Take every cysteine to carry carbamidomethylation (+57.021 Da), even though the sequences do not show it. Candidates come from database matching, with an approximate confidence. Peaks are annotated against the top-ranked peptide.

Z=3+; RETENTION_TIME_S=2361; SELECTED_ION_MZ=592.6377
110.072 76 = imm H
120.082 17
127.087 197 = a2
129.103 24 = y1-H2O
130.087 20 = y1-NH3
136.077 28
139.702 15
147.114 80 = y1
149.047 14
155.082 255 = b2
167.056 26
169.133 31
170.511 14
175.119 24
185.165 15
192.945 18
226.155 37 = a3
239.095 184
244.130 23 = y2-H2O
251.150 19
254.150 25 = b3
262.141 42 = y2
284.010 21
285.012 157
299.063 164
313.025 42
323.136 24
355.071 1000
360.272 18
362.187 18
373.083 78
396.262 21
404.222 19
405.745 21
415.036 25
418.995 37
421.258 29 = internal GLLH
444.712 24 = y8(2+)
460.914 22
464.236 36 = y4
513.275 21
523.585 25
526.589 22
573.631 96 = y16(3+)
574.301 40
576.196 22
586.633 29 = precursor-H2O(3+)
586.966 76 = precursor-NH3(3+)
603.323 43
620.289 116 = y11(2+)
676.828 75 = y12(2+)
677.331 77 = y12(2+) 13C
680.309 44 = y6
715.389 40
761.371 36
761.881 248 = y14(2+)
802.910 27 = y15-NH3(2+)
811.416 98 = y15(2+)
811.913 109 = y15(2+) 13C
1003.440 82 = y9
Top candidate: GPVGLLHVDAHTDTTDK (prob. 99%)
Modified residues: none
Elemental formula: C76H122N22O27
Calculated mass: 1774.8850 Da
Share of listed intensity explained: 46%
Backbone bonds with an ion: 11 of 16
Order not fixed by the main ion series: G4-L5, H7-V8, A10-H11, T12-D13

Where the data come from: Species sampled: Homo sapiens. For these spectra the fragmentation method was HCD.